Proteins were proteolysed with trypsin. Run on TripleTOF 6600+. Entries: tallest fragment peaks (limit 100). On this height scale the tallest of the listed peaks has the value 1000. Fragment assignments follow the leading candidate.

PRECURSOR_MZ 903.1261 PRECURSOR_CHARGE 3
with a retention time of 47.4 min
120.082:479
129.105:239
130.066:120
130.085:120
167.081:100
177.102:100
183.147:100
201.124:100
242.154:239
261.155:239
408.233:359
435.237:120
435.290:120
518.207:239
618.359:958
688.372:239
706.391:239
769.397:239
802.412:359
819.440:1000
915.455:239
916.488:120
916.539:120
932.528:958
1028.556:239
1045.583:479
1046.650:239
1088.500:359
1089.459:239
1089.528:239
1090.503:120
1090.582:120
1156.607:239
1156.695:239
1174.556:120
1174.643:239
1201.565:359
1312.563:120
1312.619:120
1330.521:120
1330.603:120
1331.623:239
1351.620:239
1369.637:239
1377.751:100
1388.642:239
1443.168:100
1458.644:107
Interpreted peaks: 819.44 (y7), 618.36 (y5), 932.53 (y8), 120.08 (immonium F), 802.41 (y7-NH3), 1088.50 (b10), 1201.57 (b11), 261.16 (y2), 688.37 (y6-NH3), 1369.64 (b13-H2O), 130.09 (y1-NH3), 1312.62 (b12-H2O), 1330.60 (b12), 201.12 (b2), 1377.75 (y12)
Candidate sequences:
#1 LSIEGAIEC(cam)DLEGFQILNSPIFNK | probable, 90%
Calculated monoisotopic mass: 2706.3575 Da | Mass error: -0.4 ppm | Bonds covered: 8 of 23 | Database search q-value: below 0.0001 | Stretches of unproven order: L1-S2, I3-D10, G13-I16, N18-S19, P20-F22, N23-K24